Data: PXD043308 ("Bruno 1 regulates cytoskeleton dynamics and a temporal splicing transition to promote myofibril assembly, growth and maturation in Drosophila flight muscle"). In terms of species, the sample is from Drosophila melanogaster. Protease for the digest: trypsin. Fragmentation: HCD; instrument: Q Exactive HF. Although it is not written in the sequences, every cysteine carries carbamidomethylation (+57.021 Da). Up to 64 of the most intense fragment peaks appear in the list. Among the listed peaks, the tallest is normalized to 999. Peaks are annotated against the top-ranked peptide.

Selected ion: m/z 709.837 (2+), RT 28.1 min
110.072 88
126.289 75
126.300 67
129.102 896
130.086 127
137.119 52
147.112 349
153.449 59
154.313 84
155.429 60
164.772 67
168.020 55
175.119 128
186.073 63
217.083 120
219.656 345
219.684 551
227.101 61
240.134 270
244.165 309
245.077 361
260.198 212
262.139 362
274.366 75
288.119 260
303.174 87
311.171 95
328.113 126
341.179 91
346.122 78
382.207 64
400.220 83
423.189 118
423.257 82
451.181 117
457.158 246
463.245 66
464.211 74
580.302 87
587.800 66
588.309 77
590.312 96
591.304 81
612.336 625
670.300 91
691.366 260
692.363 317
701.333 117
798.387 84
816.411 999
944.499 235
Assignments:
- y(8), 816.41
- y(1)-H2O, 129.10
- y(2), 262.14
- b(2), 245.08
- y(1), 147.11
- b(4)-H2O, 457.16
- y(9), 944.50
- y(1)-NH3, 130.09
- b(3)-H2O, 328.11
- a(2), 217.08
- y(6), 590.31
- y(8)-H2O, 798.39
- b(3), 346.12
- y(11)^2, 587.80
Hits:
1. DETEKPEGSAIDK - 99%
Mods: none; Theoretical neutral mass: 1417.6573 Da; Explained intensity: 43%; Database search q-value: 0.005; Protein match: Microtubule-associated protein futsch (futsch, Q9W596); Location: 4089-4101; Protein's organism: Drosophila melanogaster; Observed mass: 1417.659 Da